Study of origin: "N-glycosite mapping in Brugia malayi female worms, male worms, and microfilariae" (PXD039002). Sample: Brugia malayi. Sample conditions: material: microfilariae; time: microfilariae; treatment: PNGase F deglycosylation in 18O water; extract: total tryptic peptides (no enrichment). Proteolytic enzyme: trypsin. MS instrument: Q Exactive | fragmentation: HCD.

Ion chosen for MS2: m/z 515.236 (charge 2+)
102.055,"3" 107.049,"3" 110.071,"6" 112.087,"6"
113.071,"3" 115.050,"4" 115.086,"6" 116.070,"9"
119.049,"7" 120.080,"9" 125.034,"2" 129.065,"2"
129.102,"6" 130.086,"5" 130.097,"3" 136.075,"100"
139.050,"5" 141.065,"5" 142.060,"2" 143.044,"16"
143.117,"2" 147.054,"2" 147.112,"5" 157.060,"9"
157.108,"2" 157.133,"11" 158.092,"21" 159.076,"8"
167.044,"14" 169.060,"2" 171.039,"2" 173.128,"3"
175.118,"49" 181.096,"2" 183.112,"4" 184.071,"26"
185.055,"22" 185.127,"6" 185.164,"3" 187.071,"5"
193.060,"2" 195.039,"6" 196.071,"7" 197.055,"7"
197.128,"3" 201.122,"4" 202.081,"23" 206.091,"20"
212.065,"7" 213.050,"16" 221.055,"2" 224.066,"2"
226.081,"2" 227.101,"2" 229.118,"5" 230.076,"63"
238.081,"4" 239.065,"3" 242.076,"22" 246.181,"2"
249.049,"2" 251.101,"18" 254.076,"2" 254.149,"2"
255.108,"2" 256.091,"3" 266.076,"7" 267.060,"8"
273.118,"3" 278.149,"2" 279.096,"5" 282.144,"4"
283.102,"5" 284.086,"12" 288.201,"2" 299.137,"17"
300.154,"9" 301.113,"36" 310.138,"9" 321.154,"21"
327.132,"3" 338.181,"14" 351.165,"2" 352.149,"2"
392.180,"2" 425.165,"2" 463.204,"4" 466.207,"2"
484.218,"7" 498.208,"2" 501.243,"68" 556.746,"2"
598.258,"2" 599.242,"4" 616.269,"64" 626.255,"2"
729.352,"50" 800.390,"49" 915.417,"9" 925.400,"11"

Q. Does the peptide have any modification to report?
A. Modifications to report: none.

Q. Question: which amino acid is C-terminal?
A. R, arginine.

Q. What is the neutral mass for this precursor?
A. Evaluating 2 × (m/z − 1.00728) gives 1028.457 Da.

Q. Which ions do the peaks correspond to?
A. 175.118 is y1+, 338.181 is y2+, 501.243 is y3+, 616.269 is y4+, 729.352 is y5+, 800.390 is y6+, 915.417 is y7+, 230.076 is b2+, 301.113 is b3+, 157.108 is y1-H2O+, 158.092 is y1-NH3+, 321.154 is y2-NH3+, 484.218 is y3-NH3+, 598.258 is y4-H2O+, 599.242 is y4-NH3+, 212.065 is b2-H2O+, 213.050 is b2-NH3+, 283.102 is b3-H2O+, 284.086 is b3-NH3+, 202.081 is a2+, 273.118 is a3+, 157.133 is int AL-CO, 159.076 is int DA-CO, 185.127 is int AL, 187.071 is int DA, 201.122 is int LD-CO, 229.118 is int LD, 251.101 is int DY-CO, 279.096 is int DY, 299.137 is int YY-CO, 300.154 is int DAL, 327.132 is int YY, 392.180 is int LDY, 112.087 is Imm-R-NH3, 136.075 is Imm-Y

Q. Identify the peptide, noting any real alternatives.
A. NDALDYYR
Chance of being right: 99%